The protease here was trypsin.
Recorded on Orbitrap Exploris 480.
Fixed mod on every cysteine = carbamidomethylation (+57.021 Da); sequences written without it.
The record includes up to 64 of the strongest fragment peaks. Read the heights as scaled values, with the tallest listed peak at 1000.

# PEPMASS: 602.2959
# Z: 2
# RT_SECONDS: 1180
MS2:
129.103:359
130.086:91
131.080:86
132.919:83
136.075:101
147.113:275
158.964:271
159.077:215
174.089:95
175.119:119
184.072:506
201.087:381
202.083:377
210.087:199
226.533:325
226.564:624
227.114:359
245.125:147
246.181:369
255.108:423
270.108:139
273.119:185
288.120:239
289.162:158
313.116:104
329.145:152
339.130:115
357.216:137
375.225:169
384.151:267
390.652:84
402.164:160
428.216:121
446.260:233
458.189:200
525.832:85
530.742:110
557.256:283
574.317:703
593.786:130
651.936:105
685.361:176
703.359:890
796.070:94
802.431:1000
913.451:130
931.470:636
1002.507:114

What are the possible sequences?
GGSAEVEGAAEVK (99%)

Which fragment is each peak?
129.10 -> y1-H2O | 130.09 -> y1-NH3 | 131.08 -> int SA-CO | 147.11 -> y1 | 159.08 -> int SA | 174.09 -> a3 | 184.07 -> b3-H2O | 201.09 -> int AE | 202.08 -> b3 | 245.13 -> a4 | 246.18 -> y2 | 255.11 -> b4-H2O | 270.11 -> int SAE-H2O | 273.12 -> b4 | 288.12 -> int SAE | 329.15 -> int EGAA | 357.22 -> y3-H2O | 375.23 -> y3 | 384.15 -> b5-H2O | 402.16 -> b5 | 446.26 -> y4 | 574.32 -> y6 | 593.79 -> parent-NH3++ | 703.36 -> y7 | 802.43 -> y8 | 913.45 -> y9-H2O | 931.47 -> y9 | 1002.51 -> y10

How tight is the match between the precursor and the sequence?
Theoretical m/z 602.2962; mass error -0.5 ppm.

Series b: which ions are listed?
b3, b4 and b5.

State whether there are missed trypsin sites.
No.